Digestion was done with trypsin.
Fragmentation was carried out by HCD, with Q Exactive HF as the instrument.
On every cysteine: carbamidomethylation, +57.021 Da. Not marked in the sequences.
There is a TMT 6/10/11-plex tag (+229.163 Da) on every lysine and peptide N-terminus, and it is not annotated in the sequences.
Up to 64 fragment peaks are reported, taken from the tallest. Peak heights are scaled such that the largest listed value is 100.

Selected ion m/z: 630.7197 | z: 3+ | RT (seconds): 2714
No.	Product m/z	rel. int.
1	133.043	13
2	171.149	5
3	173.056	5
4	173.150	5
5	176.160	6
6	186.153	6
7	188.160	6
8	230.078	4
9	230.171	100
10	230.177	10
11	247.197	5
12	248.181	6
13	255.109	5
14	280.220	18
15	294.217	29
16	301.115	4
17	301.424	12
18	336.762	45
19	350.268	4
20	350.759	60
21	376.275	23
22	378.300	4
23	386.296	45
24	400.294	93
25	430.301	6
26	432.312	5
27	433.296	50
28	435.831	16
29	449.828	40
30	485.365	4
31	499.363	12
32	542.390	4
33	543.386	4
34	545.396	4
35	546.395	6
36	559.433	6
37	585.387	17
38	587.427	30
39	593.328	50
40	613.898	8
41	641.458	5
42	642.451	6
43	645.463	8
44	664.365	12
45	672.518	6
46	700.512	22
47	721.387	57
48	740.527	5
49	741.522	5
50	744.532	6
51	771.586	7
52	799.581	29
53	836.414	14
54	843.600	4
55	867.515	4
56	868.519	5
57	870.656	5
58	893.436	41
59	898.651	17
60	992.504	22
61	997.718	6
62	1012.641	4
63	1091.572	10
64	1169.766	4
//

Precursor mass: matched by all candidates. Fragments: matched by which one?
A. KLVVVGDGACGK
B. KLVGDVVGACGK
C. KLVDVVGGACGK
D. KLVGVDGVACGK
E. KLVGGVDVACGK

A (KLVVVGDGACGK).

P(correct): 0.99
Peak identities: 133.043 -> immonium C(cam); 173.056 -> internal GD; 230.078 -> internal GDG; 230.171 -> cleaved tag; 294.217 -> b1(2+); 301.115 -> internal GDGA; 350.759 -> b2(2+); 376.275 -> y1; 400.294 -> b3(2+); 433.296 -> y2; 449.828 -> b4(2+); 499.363 -> b5(2+); 559.433 -> a1; 585.387 -> b7(2+); 587.427 -> b1; 593.328 -> y3; 613.898 -> b8(2+); 664.365 -> y4; 672.518 -> a2; 700.512 -> b2; 721.387 -> y5; 771.586 -> a3; 799.581 -> b3; 836.414 -> y6; 870.656 -> a4; 893.436 -> y7; 898.651 -> b4; 992.504 -> y8; 997.718 -> b5; 1091.572 -> y9; 1169.766 -> b7